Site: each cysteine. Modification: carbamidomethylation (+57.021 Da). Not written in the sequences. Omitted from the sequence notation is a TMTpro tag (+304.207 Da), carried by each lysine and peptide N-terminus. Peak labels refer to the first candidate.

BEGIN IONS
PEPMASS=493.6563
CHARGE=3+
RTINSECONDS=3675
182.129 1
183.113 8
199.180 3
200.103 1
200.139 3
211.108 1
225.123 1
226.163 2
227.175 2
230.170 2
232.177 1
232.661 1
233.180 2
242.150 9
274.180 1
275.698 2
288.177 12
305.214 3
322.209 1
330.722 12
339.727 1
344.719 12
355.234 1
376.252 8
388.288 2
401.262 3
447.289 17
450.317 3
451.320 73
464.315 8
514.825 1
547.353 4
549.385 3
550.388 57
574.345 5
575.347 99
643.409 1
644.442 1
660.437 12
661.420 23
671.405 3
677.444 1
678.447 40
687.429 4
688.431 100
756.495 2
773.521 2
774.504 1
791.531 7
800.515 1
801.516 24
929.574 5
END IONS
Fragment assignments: 451.32 (y1 +K), 226.16 (y1^2+), 550.39 (y2 +V), 275.70 (y2^2+), 678.45 (y3 +Q), 339.73 (y3^2+), 791.53 (y4 +L), 376.25 (b1 +A), 447.29 (b2 +A), 575.35 (b3 +Q), 688.43 (b4 +L), 801.52 (b5 +L), 929.57 (b6 +Q), 660.44 (y3-18), 661.42 (y3-17), 773.52 (y4-18), 774.50 (y4-17), 671.41 (b4-17), 547.35 (a3), 199.18 (internal-LL-28), 200.10 (internal-AQ), 227.18 (internal-LL), 242.15 (internal-QL), 355.23 (internal-QLL), 305.21 (cleaved tag)
Hits: {"AAQLLQVK": "99%"}
PTMs: only the fixed ones | Formula: C55[13C]14H121N13[15N]4O17 | Calculated mass: 1477.9477 Da | Error: -0.5 ppm | Intensity explained: 84% | Species: Mus musculus | Precursor neutral mass: 1477.947 Da | Peptide ends: one end was not made by the enzyme | Residues whose order the peaks leave open: none

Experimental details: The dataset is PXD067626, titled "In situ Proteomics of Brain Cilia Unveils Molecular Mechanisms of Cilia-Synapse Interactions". Sampled organism(s): Mus musculus. Sample conditions: extract: streptavidin-enriched biotinylated proteins; fraction: fraction 10. Digestion enzyme: trypsin. The experiment used HCD for fragmentation.